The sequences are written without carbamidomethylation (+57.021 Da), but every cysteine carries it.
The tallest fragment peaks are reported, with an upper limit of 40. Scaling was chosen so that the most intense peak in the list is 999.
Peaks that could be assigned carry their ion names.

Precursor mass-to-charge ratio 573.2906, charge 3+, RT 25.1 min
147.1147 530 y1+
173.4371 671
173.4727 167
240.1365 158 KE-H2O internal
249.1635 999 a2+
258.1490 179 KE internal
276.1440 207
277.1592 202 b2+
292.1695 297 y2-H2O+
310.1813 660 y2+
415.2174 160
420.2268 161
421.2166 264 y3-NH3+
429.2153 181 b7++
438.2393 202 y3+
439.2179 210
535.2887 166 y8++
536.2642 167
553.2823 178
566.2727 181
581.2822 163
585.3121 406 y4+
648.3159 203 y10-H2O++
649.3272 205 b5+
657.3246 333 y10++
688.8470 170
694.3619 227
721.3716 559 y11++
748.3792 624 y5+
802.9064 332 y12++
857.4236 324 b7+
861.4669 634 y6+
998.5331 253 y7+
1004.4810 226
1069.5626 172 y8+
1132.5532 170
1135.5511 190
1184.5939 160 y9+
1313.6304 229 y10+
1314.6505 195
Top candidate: IYKEDAHLYFQYK
How sure: confident
Next best: none found
Mods: none; Chemical formula: C83H116N18O22; Calculated mass: 1716.8512 Da; Bonds covered: 12 of 12; Species: Fusobacterium nucleatum; Measured neutral mass: 1716.850 Da

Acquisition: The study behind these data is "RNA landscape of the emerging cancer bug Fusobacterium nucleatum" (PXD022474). The sample originates from Fusobacterium nucleatum subsp. nucleatum ATCC 23726. Experimental condition: strain: ATCC 23726. Proteins were digested with trypsin. Fragmentation: HCD; instrument: Orbitrap Fusion.